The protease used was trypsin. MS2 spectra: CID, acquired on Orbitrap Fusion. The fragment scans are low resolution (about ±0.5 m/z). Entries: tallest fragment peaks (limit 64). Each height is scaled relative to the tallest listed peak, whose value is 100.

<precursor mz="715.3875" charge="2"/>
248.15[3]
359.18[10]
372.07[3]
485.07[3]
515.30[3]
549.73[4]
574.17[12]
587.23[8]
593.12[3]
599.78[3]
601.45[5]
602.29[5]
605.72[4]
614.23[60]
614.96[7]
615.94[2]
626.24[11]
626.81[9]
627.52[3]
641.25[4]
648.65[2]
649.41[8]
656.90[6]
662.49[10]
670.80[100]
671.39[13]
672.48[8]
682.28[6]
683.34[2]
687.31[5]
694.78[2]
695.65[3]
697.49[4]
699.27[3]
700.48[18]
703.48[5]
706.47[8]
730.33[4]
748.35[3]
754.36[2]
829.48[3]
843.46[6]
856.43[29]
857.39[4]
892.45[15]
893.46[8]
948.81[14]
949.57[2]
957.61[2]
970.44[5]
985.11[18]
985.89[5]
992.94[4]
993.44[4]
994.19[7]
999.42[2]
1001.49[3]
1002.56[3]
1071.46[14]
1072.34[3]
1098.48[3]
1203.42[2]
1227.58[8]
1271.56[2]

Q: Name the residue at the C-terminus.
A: That is alanine (A).

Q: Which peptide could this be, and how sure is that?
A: [TMT6plex]-EPMIGVNQELA (99%)

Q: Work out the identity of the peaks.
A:
m/z 856.43: b6
m/z 700.48: b4
m/z 1071.46: y10
m/z 574.17: y5
m/z 359.18: b1
m/z 1227.58: b9
m/z 587.23: b3
m/z 706.47: precursor-H2O²⁺
m/z 843.46: y8
m/z 682.28: b4-H2O
m/z 970.44: b7
m/z 730.33: y7
m/z 857.39: b6 M+1
m/z 1098.48: b8
m/z 1072.34: y10 M+1